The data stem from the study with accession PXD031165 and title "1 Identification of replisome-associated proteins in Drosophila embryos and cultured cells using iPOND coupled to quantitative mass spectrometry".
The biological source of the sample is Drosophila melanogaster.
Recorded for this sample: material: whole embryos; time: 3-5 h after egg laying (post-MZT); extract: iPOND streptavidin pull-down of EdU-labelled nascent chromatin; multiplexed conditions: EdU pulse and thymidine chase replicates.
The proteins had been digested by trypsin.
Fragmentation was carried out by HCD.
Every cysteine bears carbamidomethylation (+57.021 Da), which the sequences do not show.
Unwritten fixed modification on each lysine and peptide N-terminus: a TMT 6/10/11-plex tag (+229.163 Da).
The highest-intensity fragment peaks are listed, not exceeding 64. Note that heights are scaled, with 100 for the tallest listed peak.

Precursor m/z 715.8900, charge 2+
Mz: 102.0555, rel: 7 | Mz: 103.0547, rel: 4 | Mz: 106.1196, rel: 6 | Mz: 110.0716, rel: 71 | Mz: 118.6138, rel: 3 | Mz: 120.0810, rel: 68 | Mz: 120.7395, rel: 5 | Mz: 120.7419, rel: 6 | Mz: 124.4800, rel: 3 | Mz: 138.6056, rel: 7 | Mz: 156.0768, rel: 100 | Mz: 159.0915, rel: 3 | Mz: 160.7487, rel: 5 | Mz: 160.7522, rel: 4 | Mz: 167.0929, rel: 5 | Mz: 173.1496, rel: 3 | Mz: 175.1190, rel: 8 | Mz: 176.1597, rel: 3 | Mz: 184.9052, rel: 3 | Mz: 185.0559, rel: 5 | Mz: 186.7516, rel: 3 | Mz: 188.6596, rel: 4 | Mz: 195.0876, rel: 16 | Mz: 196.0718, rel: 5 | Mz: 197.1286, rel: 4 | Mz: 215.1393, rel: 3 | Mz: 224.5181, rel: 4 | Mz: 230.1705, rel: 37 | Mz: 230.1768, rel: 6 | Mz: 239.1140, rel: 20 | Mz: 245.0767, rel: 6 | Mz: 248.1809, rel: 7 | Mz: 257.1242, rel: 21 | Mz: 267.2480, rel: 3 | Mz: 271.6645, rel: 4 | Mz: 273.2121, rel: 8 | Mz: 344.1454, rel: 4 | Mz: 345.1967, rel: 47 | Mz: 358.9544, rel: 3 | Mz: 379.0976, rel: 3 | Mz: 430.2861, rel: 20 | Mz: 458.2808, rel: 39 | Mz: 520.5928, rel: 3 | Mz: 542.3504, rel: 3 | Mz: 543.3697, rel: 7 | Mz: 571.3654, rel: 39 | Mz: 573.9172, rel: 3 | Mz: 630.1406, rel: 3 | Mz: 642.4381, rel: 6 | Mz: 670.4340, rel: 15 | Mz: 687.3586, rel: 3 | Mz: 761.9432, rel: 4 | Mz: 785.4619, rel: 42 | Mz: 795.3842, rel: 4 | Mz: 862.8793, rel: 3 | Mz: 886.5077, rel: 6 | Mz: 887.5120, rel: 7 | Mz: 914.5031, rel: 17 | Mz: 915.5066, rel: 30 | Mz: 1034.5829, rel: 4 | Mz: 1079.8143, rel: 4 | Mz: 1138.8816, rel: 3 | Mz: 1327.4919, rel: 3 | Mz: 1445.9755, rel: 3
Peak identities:
- imm(E), 102.0555
- imm(H), 110.0716
- imm(F), 120.0810
- y1, 156.0768
- int. IT-H2O, 197.1286
- int. IT, 215.1393
- intact tag, 230.1705
- y2-H2O, 239.1140
- int. DE, 245.0767
- y2, 257.1242
- int. VDE, 344.1454
- b1, 345.1967
- a2, 430.2861
- b2, 458.2808
- a3, 543.3697
- b3, 571.3654
- a4, 642.4381
- b4, 670.4340
- b5, 785.4619
- a6, 886.5077
- b6, 914.5031
Putative peptide: DLLVDEFITH (high)
Elemental formula: C63[13C]4H104N13[15N]O20
Calculated monoisotopic mass: 1429.7656 Da
Mass error: -0.1 ppm
Matched intensity: 72%
Residues whose order the peaks leave open: F7-I8